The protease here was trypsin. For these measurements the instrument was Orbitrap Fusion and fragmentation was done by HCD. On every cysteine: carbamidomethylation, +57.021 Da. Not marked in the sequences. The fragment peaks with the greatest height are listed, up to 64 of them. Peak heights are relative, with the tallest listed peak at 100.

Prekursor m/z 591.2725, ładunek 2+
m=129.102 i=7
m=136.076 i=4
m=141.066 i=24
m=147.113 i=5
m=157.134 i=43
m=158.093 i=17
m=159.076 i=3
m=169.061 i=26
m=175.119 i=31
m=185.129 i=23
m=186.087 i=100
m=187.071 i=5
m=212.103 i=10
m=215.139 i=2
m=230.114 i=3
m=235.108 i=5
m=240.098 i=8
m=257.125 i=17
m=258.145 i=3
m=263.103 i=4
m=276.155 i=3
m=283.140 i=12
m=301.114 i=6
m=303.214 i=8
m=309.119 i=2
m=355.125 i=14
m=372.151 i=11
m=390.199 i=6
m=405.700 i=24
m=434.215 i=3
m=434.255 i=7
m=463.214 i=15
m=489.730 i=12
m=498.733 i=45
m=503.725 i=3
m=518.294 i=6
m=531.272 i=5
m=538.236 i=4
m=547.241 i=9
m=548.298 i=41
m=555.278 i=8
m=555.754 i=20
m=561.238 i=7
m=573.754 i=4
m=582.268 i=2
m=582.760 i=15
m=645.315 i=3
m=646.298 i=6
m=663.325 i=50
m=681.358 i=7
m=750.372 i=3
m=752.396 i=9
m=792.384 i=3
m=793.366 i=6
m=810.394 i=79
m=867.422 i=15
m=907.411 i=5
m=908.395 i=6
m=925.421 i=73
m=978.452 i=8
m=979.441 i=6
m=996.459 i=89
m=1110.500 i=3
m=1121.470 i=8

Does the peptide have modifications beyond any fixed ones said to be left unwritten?
No modifications to list.

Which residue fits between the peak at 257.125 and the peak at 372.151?
The gap is 115.026, which matches aspartate (D), residue mass 115.027.

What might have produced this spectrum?
#1 ANADFDNMKR - 99%

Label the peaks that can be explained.
158.093 a2; 159.076 internal AD-CO; 169.061 b2-NH3; 175.119 y1; 186.087 b2; 187.071 internal AD; 235.108 internal DF-CO; 240.098 b3-NH3; 257.125 b3; 263.103 internal DF; 301.114 internal NAD; 303.214 y2; 355.125 b4-NH3; 372.151 b4; 405.700 y6++; 434.255 y3; 463.214 y7++; 489.730 y8-H2O++; 498.733 y8++; 531.272 y4-NH3; 547.241 y9-NH3++; 548.298 y4; 555.754 y9++; 582.268 p-H2O++; 582.760 p-NH3++; 645.315 y5-H2O; 646.298 y5-NH3; 663.325 y5; 792.384 y6-H2O; 793.366 y6-NH3; 810.394 y6; 907.411 y7-H2O; 908.395 y7-NH3; 925.421 y7; 978.452 y8-H2O; 996.459 y8; 1110.500 y9
Likely co-fragmented peptide: ALEDAYKNEK/2 at m/z 590.80, with 147.113 y1; 185.129 b2; 276.155 y2; 390.199 y3; 518.294 y4; 681.358 y5; 752.396 y6; 867.422 y7